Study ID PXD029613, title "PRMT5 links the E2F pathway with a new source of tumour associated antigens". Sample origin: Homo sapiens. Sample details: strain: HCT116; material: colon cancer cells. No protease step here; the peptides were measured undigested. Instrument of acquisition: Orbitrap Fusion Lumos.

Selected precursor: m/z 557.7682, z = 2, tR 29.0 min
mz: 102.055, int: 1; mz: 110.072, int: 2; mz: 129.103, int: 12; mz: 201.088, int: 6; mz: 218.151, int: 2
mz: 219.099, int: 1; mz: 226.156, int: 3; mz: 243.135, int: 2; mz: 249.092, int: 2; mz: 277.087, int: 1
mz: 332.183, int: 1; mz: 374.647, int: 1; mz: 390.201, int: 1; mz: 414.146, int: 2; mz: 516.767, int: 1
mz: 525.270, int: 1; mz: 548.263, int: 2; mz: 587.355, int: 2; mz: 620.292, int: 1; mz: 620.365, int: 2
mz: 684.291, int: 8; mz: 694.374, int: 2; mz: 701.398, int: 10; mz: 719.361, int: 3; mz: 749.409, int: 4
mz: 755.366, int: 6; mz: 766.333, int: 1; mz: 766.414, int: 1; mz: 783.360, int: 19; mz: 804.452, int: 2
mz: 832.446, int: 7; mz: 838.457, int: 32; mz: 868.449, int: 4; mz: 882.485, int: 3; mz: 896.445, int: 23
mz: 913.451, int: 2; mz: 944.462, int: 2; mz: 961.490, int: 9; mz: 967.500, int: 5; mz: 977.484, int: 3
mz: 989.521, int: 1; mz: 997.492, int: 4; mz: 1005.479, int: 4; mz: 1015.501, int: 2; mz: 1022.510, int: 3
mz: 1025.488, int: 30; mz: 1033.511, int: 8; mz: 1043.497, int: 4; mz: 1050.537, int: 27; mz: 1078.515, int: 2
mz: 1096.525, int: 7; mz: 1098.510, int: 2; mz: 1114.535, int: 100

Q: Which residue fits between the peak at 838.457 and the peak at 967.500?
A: Peak-to-peak difference 129.043; matches glutamate (E), residue mass 129.043.

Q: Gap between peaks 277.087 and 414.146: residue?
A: With a residue mass of 137.059, histidine (H) matches the gap of 137.059.

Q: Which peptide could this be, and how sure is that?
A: M(+15.99)EHNRVLEA
Confidence: confident

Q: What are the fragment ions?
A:
- precursor+, 1114.535
- y7+, 838.457
- b8+, 1025.488
- b7+, 896.445
- b6+, 783.360
- y6+, 701.398
- b8-CH4SO+, 961.490
- b5+, 684.291
- b7-CH4SO+, 832.446
- a6+, 755.366
- y2-H2O+, 201.088
- y8+, 967.500
- a7+, 868.449
- a8+, 997.492
- b6-CH4SO+, 719.361
- imm(H), 110.072
- a2+, 249.092
- b3+, 414.146
- y5+, 587.355
- y2+, 219.099
- b5-CH4SO+, 620.292
- b6-NH3+, 766.333
- b2+, 277.087
- y3+, 332.183
- imm(E), 102.055

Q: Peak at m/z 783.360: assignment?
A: m/z 783.360 is b6+: the first 6 residues (MEHNRV), charge 1+.